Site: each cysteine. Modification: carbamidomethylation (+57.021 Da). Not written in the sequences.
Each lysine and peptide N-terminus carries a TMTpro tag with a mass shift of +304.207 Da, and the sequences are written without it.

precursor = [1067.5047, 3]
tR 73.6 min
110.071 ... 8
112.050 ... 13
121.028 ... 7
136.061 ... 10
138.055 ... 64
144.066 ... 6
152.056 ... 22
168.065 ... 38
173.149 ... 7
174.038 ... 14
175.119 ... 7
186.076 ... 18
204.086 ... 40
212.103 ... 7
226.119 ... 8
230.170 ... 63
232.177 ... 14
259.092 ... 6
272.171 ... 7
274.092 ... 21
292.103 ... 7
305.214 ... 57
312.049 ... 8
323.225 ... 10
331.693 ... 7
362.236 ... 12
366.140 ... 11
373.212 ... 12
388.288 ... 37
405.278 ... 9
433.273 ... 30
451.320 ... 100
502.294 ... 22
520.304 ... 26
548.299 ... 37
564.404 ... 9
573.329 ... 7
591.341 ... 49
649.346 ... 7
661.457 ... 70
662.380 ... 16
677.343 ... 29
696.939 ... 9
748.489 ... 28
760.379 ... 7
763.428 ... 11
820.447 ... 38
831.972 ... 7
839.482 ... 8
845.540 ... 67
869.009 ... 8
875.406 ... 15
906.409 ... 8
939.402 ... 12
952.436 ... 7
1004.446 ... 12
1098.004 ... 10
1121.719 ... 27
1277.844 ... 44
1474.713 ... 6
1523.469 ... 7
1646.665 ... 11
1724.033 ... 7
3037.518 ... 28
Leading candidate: QDEM[+15.9949]DES[+79.9663]DDDLDDKPSPIK (confidence 99%)
Calculated mass: 3199.4937 Da; Precursor mass error: -0.5 ppm; Bonds covered: 11 of 18; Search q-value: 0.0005; Species: Mus musculus; Precursor neutral mass: 3199.492 Da; Order not fixed by the main ion series: M4-D5, E6-D12
Identified fragments:
  451.320 y1
  564.404 y2
  661.457 y3
  748.489 y4
  845.540 y5
  1277.844 y6
  696.939 y7(2+)
  433.273 b1
  548.299 b2
  677.343 b3
  939.402 b5
  760.379 b4-64
  875.406 b5-64
  1004.446 b6-64
  405.278 a1
  520.304 a2
  649.346 a3
  305.214 whole tag

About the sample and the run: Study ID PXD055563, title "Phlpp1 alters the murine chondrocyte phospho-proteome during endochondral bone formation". The sample was prepared from Mus musculus. The sample: material: chondrocytes; extract: phosphopeptide enriched (Fe-NTA); fraction: 02. Protease used: trypsin. Recorded on Orbitrap Fusion Lumos.